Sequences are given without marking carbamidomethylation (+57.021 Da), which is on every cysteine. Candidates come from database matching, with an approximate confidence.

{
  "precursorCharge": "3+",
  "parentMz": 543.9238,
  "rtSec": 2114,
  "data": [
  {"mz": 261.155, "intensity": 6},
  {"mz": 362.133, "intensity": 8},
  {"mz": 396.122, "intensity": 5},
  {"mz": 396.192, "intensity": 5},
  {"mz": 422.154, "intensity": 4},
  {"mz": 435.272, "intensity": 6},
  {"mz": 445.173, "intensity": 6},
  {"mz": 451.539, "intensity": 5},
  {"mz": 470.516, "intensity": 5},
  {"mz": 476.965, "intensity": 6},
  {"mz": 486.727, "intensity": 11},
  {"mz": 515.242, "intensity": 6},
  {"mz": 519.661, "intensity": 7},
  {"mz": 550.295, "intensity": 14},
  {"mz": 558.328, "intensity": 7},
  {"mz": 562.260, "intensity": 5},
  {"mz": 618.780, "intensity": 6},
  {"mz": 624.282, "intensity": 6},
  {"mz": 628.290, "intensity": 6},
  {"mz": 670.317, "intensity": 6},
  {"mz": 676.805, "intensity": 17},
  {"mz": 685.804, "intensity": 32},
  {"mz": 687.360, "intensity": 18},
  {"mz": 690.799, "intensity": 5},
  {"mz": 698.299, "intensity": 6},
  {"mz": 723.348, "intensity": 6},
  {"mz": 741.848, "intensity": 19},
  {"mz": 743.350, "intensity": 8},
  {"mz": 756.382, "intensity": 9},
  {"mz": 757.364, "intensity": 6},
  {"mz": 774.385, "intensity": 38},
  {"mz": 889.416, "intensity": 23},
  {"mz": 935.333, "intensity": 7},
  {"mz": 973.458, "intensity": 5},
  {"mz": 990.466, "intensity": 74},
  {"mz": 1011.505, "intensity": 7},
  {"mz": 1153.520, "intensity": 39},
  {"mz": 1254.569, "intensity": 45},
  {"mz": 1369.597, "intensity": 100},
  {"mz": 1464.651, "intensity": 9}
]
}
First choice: FIDTYTDSHDIFR - 0.99
Modifications: none | Formula: C74H104N18O24 | Calculated monoisotopic mass: 1628.7471 Da | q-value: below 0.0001 | Residues the ladder does not order: I11-R13
Peaks accounted for:
m/z 261.155: b2
m/z 435.272: y3
m/z 486.727: y8-H2O++
m/z 550.295: y4
m/z 618.780: y10-H2O++
m/z 687.360: y5
m/z 741.848: y12++
m/z 756.382: y6-H2O
m/z 757.364: y6-NH3
m/z 774.385: y6
m/z 889.416: y7
m/z 990.466: y8
m/z 1153.520: y9
m/z 1254.569: y10
m/z 1369.597: y11
m/z 1464.651: y12-H2O

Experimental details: Species sampled: Flavobacterium johnsoniae. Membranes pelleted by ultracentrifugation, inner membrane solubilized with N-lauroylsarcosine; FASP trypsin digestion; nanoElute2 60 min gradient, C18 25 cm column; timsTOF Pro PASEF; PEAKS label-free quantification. Protein cleavage by trypsin. The instrument was timsTOF Pro.